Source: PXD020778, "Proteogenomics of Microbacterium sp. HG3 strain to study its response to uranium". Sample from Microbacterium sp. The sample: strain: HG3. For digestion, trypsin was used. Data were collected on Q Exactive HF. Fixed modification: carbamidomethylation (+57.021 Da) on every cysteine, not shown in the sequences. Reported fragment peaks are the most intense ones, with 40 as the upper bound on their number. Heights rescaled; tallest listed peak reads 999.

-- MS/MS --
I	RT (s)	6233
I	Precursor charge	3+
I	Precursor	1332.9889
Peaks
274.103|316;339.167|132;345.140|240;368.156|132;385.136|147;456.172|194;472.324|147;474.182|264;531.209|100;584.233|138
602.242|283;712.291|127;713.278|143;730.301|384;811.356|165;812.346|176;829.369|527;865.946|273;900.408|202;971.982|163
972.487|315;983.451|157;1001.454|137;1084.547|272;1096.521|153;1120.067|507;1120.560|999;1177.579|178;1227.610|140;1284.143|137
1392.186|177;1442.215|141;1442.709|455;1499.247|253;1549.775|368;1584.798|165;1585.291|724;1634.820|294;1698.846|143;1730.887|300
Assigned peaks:
* 472.324 = y4
* 1730.887 = y15
* 865.946 = y15 2+
* 971.982 = y17 2+ +PD
* 1084.547 = y19 2+ +PQ
* 1120.067 = y20 2+ +A
* 1177.579 = y21 2+ +D
* 1442.215 = y26 2+
* 1584.798 = y29 2+ +ATL
* 274.103 = b3 +ASD
* 345.140 = b4 +A
* 474.182 = b5 +E
* 602.242 = b6 +Q
* 730.301 = b7 +Q
* 829.369 = b8 +V
* 900.408 = b9 +A
* 1001.454 = b10 +T
* 456.172 = b5-H2O
* 584.233 = b6-H2O
* 712.291 = b7-H2O
* 713.278 = b7-NH3
* 811.356 = b8-H2O
* 812.346 = b8-NH3
* 983.451 = b10-H2O
* 1096.521 = b11-H2O
* 972.487 = y17 2+ isotope
* 1120.560 = y20 2+ isotope
* 1442.709 = y26 2+ isotope
Shortlist:
1. ASDAEQQVATLTSELVDAPQPDGEEAPSRQQFEAILR: high, 90%
Calculated monoisotopic mass: 3995.9348 Da
Precursor error: +2.5 ppm
Intensity explained: 73%
Bond coverage: 15 of 36
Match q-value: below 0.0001
Observed mass: 3995.945 Da